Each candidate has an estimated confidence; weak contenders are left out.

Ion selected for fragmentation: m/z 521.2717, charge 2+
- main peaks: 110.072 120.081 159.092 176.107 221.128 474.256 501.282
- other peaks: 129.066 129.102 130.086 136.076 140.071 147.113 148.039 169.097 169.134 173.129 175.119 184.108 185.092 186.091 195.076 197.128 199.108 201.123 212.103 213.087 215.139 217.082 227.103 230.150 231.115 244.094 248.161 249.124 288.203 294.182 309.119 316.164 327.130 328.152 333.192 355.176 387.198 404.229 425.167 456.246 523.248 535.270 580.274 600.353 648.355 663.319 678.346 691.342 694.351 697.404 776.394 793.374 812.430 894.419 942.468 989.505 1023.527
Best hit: QTDPVPAWK, probability 0.99
Modified residues: none
Elemental formula: C48H72N12O14
Monoisotopic mass: 1040.5291 Da
Mass error: -0.2 ppm
Share of listed intensity explained: 33%
Cleavages seen: 7 of 8
Precursor neutral mass: 1040.529 Da
Peak labels: y1-H2O+ at 129.102, y1-NH3+ at 130.086, y1+ at 147.113, W immonium at 159.092, b2-H2O+ at 212.103, b2-NH3+ at 213.087, PVP internal at 294.182, y2-NH3+ at 316.164, b3-H2O+ at 327.130, y2+ at 333.192, PAW internal at 355.176, y3-NH3+ at 387.198, y3+ at 404.229, b4-NH3+ at 425.167, y4+ at 501.282, b5-H2O+ at 523.248, y5+ at 600.353, b7-H2O+ at 691.342, y6+ at 697.404, y7+ at 812.430

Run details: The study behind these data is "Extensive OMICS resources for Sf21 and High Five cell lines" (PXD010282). Organisms in this study: Spodoptera frugiperda and Trichoplusia ni. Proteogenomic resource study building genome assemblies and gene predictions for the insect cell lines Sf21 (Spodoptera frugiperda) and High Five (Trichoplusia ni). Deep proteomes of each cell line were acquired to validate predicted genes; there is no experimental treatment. Experimental condition: strain: Sf21; material: cells; extract: tryptic peptides, high pH reversed-phase prefractionated; method: MaxQuant Andromeda peak list, HCD FTMS. Digestion: trypsin. Peaks come from MaxQuant's processed lists, in which most multiply charged fragments are given as 1+.